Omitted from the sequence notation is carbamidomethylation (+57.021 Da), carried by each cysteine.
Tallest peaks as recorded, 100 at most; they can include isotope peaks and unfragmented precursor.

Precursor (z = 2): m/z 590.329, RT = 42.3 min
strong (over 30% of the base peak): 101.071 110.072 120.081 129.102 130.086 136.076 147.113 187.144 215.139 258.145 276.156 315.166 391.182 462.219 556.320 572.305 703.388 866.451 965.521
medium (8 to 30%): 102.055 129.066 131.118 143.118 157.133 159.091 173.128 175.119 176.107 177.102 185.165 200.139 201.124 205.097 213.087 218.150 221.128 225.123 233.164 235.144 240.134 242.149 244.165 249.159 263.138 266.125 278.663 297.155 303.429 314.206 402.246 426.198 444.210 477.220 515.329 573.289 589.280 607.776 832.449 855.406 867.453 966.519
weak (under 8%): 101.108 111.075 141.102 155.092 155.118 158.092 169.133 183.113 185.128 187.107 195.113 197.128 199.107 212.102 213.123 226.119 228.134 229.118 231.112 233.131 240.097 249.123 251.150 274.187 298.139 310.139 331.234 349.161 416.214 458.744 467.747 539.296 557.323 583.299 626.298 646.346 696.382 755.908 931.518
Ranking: {"TIVYFPVQGR": "99%"}
Formula: C56H86N14O14
Calculated mass: 1178.6448 Da
Bond coverage: 5 of 9
Observed mass: 1178.643 Da
Termini: one end was not made by the enzyme
Assigned peaks: imm Q 101.07; imm F 120.08; imm Y 136.08; y1-NH3 158.09; y1 175.12; a2 187.14; b2-H2O 197.13; b2 215.14; y5^2+ 278.66; b3 314.21; y5-NH3 539.30; y5 556.32; y5 isotope 557.32; y6 703.39; y7 866.45; y7 isotope 867.45; y8 965.52; y8 isotope 966.52

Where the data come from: The digest was prepared with trypsin. Instrument: Q Exactive HF-X.